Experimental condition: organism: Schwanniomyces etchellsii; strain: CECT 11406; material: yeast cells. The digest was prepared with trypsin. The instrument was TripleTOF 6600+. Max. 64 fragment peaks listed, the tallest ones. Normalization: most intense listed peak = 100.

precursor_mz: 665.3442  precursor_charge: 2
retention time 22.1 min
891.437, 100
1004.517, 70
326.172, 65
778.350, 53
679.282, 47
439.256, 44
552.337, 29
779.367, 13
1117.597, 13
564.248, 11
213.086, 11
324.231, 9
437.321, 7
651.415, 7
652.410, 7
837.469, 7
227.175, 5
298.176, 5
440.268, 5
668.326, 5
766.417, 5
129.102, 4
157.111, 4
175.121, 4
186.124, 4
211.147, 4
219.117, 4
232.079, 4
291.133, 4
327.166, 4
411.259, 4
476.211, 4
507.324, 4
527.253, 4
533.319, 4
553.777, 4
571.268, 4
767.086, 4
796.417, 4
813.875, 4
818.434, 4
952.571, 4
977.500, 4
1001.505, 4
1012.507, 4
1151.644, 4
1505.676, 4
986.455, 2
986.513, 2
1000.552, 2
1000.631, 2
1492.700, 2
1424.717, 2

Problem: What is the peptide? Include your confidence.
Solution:
#1 DPIILVDAC(cam)ASR [0.99]

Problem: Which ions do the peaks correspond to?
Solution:
175.12  y1
564.25  y5
679.28  y6
778.35  y7
891.44  y8
1004.52  y9
1117.60  y10
213.09  b2
326.17  b3
439.26  b4
552.34  b5
651.42  b6
837.47  b8
986.51  y9-H2O
298.18  a3
411.26  a4
227.18  int II

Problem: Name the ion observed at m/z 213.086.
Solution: The ion at m/z 213.086 is b2, corresponding to the first 2 residues (DP), charge 1+.

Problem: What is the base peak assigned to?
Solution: The ion at m/z 891.437 is y8, corresponding to the last 8 residues (LVDACASR), charge 1+.

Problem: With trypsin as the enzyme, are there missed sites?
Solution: No, none.

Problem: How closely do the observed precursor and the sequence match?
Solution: Theoretical m/z = 665.3452, thus error = -1.5 ppm.